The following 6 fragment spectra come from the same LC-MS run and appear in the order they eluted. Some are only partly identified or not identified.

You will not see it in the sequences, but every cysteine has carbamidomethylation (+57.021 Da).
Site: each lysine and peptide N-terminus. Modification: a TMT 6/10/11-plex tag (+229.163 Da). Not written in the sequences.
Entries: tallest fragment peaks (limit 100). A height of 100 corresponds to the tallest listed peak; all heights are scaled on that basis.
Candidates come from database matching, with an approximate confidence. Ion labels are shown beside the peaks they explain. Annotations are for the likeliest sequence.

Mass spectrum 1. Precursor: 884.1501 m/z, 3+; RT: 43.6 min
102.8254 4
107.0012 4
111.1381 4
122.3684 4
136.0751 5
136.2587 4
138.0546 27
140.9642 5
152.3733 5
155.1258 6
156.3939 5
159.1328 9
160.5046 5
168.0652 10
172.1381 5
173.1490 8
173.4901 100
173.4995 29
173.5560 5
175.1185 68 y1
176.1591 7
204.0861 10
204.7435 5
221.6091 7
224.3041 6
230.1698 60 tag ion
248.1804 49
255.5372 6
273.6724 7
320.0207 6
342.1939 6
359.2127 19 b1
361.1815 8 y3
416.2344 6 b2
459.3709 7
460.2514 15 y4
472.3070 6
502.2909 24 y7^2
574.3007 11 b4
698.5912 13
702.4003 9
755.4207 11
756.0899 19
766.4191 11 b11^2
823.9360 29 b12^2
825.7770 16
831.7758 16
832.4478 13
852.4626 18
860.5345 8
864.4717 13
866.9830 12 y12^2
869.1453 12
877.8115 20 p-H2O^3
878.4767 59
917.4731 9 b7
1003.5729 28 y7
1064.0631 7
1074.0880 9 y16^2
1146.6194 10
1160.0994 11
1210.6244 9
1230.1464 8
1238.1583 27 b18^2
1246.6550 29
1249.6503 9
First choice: EGSALTEGAKEDKGEVADR selected as M+1 (prob. 99%)
Modified residues: only the fixed ones; Monoisotopic mass: 2648.4226 Da; Share of listed intensity explained: 35%

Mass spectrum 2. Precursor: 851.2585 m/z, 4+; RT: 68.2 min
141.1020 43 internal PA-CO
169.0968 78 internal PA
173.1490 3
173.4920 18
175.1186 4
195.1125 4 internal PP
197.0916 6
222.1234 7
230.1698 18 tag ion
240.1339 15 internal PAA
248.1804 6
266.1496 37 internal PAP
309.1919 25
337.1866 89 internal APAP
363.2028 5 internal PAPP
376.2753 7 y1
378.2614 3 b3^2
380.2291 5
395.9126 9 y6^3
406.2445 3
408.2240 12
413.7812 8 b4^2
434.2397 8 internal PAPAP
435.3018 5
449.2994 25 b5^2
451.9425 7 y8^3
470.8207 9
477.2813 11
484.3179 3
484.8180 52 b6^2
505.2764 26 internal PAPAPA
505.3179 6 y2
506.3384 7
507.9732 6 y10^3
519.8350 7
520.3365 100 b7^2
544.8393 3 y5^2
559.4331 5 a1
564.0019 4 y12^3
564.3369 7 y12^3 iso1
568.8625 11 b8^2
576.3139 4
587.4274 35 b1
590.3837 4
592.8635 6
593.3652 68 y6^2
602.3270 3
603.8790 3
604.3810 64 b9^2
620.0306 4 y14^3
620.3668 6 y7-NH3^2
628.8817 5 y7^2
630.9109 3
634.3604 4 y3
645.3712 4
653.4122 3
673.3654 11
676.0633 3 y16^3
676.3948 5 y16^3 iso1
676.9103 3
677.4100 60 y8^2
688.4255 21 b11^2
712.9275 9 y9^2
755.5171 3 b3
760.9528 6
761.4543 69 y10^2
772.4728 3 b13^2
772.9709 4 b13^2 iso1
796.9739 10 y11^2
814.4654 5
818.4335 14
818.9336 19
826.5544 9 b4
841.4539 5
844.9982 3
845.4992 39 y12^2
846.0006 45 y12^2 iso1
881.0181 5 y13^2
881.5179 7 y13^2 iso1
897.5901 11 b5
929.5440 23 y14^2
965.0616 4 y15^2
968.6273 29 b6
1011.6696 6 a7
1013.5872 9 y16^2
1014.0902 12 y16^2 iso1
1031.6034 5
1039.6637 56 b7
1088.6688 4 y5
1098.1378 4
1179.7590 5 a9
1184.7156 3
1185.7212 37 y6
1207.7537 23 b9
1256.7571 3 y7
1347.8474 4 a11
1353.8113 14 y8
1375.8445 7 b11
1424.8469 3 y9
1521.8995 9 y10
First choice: KPAAAAAPAPAPAPAPAPAPAPPKEEK selected as M+1 (prob. 99%)
Modified residues: only the fixed ones; Monoisotopic mass: 3400.0054 Da; Share of listed intensity explained: 85%

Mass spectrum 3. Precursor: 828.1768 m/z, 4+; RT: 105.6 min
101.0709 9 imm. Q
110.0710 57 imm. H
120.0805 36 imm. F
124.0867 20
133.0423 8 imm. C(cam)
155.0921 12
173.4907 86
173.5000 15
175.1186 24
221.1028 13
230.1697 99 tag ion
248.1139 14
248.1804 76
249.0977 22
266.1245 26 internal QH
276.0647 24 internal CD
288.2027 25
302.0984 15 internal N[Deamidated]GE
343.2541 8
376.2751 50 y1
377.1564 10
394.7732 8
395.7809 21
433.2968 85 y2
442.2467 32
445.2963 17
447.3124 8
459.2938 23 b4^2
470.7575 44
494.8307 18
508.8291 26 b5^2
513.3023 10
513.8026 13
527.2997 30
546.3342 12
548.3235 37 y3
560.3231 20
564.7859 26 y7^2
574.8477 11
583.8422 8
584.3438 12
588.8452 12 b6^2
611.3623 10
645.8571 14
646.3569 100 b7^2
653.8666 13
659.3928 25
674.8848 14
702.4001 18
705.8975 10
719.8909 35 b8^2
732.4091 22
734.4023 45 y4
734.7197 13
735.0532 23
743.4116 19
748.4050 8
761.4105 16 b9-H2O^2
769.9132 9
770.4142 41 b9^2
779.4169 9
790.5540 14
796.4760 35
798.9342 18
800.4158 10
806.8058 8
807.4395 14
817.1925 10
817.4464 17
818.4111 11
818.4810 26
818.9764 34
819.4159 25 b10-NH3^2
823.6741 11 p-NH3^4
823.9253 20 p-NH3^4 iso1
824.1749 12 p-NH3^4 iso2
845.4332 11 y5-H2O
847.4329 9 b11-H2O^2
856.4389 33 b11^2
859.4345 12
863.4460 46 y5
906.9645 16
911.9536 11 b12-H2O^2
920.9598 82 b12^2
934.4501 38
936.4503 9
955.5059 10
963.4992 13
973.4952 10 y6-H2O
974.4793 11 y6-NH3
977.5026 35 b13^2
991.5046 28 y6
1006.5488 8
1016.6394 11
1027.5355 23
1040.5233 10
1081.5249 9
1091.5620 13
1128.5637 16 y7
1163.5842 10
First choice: KTQTVCDFTN[Deamidated]GELVQHQEWDGK selected as M+1 (prob. 90%)
Modified residues: deamidation on N10; Monoisotopic mass: 3307.6752 Da; Share of listed intensity explained: 49%

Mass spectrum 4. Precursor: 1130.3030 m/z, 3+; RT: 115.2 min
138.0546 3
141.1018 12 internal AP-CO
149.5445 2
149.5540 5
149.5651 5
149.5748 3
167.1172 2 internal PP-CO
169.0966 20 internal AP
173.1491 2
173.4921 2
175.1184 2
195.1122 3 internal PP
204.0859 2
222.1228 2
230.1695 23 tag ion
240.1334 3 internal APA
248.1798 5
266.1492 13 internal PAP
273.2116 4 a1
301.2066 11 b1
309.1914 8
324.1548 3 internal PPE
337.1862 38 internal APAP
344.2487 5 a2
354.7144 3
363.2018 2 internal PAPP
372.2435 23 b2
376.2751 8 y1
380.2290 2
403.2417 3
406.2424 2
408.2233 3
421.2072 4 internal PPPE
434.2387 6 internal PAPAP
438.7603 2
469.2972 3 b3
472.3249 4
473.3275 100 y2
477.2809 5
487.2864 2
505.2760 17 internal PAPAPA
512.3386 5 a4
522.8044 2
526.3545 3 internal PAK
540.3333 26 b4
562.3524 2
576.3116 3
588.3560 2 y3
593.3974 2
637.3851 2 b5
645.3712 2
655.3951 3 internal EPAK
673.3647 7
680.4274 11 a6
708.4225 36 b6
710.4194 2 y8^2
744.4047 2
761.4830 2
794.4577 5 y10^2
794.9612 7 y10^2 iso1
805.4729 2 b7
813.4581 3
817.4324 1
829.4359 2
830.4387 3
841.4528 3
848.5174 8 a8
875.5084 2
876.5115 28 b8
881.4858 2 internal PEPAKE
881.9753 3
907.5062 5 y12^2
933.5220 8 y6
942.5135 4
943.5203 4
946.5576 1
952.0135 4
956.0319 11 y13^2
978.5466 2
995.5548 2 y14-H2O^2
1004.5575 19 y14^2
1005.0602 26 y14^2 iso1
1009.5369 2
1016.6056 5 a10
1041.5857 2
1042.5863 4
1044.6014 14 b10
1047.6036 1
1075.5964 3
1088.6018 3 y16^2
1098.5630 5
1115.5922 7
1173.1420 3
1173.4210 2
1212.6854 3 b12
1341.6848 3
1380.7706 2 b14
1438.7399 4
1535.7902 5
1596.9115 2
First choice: AAPAPAPAPAPAPAPPPEPAKEPTFDPK selected as M+1 (prob. 99%)
Modified residues: only the fixed ones; Monoisotopic mass: 3386.8847 Da; Share of listed intensity explained: 77%

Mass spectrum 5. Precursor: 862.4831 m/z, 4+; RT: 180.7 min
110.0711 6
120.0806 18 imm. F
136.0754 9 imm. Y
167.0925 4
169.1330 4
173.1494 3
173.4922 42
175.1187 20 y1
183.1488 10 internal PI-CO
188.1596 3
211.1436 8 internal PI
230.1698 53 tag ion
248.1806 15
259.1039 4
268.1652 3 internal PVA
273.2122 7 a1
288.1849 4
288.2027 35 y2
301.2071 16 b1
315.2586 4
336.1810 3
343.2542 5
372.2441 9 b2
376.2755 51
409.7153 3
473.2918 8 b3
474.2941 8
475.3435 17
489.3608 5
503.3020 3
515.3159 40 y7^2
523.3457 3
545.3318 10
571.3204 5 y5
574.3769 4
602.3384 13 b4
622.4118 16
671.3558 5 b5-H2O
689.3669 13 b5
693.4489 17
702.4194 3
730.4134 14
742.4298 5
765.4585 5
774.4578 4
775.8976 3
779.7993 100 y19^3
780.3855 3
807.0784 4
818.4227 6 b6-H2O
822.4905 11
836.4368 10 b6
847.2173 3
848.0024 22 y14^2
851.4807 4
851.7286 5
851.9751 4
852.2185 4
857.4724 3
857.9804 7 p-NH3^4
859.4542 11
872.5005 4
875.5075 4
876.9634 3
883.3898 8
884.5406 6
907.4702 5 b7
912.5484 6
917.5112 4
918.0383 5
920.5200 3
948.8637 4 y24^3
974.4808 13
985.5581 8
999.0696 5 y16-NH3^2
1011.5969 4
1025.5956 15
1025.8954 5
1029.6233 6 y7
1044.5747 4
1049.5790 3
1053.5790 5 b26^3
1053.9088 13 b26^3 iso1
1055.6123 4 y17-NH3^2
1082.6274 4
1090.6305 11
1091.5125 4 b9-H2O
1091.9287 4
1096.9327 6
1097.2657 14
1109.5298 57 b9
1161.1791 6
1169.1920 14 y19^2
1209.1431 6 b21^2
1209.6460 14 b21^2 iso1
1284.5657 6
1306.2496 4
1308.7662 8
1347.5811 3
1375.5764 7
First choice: AATESFASDPILYRPVAVALDTKGPEIR selected as M+1 (prob. 90%)
Modified residues: only the fixed ones; Monoisotopic mass: 3444.9023 Da; Share of listed intensity explained: 53%

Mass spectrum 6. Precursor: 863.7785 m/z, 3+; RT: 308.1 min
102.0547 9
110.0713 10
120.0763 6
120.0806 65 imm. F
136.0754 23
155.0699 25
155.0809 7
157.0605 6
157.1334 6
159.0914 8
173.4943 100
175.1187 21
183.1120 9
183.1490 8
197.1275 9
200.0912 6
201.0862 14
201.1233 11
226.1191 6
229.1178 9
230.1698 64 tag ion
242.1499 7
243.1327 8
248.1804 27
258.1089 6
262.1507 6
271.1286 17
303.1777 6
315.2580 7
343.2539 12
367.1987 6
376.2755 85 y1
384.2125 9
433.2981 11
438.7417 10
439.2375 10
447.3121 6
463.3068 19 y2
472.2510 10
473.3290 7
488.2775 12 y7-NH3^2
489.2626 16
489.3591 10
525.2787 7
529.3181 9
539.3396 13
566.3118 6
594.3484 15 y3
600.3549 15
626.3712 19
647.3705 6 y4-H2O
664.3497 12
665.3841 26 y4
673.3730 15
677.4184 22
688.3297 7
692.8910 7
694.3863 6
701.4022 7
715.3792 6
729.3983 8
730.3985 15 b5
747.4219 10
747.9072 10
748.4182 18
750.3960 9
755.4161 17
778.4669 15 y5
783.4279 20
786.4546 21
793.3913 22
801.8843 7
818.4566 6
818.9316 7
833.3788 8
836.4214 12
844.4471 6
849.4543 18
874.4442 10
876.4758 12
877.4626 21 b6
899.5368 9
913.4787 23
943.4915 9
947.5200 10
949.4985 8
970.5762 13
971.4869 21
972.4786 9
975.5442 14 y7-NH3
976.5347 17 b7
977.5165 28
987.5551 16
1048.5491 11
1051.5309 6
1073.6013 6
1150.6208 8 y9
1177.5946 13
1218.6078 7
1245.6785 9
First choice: N[Deamidated]AVSQFVSSMSASADVLAMSK (prob. 70%); alternatively NAVSQ[Deamidated]FVSSMSASADVLAMSK (prob. 5%)

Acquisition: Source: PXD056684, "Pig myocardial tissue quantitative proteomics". The material is from Sus scrofa domesticus. Experimental condition: strain: Large White; material: myocardial tissue. The sample was digested using trypsin. The peptide ions were fragmented by HCD; the mass spectrometer was Orbitrap Fusion.